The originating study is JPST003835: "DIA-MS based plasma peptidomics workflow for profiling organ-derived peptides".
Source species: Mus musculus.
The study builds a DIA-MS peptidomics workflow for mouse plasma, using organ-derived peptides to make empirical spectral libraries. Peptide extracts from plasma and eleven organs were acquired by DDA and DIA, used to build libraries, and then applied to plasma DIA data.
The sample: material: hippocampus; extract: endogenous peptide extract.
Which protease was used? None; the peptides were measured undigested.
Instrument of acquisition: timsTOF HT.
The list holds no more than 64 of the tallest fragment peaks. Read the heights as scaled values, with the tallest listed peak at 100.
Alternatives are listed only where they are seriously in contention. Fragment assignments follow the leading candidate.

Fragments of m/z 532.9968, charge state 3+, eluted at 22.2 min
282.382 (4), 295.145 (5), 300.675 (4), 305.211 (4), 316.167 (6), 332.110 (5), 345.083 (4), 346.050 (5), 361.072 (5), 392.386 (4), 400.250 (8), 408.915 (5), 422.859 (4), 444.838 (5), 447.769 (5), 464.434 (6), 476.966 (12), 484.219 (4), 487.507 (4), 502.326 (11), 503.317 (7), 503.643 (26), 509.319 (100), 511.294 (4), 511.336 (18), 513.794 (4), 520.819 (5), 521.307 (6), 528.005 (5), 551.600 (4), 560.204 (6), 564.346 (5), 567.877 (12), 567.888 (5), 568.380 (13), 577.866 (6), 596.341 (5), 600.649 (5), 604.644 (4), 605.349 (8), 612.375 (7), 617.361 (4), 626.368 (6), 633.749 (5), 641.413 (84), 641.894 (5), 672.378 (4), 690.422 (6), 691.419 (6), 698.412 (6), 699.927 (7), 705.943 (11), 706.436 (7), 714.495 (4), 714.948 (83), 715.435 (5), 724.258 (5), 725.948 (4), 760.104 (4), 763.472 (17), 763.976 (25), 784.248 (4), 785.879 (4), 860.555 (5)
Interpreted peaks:
- y8++, 511.336
- y9++, 567.877
- y10++, 641.413
- y11++, 714.948
- y11+++, 476.966
- y12++, 763.472
- y12+++, 509.319
- b3+, 316.167
- b10++, 605.349
- y11-NH3++, 706.436
- b10-H2O++, 596.341
- y9++ isotope, 568.380
- y12++ isotope, 763.976
Peptide matches: {"APFFIVRHQLLKK": "very high, 99%"}
Precursor error: +1.4 ppm
Explained intensity: 58%
Species: Mus musculus